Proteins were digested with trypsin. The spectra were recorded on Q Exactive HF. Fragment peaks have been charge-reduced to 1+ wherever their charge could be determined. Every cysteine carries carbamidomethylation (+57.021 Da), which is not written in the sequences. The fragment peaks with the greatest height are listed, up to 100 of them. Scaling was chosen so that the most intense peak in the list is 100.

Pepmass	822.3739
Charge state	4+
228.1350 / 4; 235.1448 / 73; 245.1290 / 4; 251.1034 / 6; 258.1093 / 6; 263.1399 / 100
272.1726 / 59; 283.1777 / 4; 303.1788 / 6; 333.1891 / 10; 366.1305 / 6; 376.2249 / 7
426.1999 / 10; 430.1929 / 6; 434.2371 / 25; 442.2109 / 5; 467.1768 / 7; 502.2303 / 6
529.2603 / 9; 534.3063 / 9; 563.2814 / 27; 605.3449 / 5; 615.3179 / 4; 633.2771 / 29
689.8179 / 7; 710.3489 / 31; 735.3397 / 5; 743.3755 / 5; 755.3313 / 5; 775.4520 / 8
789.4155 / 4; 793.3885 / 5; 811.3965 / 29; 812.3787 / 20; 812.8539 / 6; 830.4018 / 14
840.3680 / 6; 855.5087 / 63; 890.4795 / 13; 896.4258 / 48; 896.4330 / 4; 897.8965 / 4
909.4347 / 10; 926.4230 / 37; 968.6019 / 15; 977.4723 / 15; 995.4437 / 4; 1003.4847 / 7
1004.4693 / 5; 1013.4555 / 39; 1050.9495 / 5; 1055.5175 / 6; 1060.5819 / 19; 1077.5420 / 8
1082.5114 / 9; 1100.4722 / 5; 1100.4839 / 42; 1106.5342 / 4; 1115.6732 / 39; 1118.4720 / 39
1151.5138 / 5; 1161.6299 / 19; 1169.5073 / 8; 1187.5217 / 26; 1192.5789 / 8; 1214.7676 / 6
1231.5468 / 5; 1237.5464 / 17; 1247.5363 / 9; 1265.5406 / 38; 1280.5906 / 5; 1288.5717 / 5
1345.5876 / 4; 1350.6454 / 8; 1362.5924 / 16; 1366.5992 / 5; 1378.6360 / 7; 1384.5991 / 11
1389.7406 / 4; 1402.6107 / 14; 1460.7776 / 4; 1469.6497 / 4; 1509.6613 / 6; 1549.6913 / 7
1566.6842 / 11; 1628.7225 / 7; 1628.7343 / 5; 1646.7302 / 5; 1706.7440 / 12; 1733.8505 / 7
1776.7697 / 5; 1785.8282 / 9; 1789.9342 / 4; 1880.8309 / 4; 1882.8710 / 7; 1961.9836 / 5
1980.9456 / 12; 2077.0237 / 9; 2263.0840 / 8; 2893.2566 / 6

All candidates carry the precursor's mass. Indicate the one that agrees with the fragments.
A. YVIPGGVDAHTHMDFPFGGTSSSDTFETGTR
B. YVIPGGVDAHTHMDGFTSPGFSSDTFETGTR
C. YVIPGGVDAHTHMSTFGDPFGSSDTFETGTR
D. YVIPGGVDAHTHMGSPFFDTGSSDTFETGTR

A fits best. The matched b and y ions number 16 for A, 13 for B, 12 for C and 12 for D.

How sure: firm, 99%
Annotation: 333.1891 = y3 | 434.2371 = y4 | 563.2814 = y5 | 710.3489 = y6 | 811.3965 = y7 | 926.4230 = y8 | 1013.4555 = y9 | 1100.4839 = y10 | 1187.5217 = y11 | 1288.5717 = y12 | 1345.5876 = y13 | 1402.6107 = y14 | 1549.6913 = y15 | 1646.7302 = y16 | 263.1399 = b2 | 376.2249 = b3 | 793.3885 = y7-H2O | 995.4437 = y9-H2O | 1169.5073 = y11-H2O | 1384.5991 = y14-H2O | 1628.7225 = y16-H2O | 1776.7697 = y17-NH3 | 2893.2566 = y28-H2O | 245.1290 = b2-H2O | 235.1448 = a2 | 426.1999 = internal-PGGVD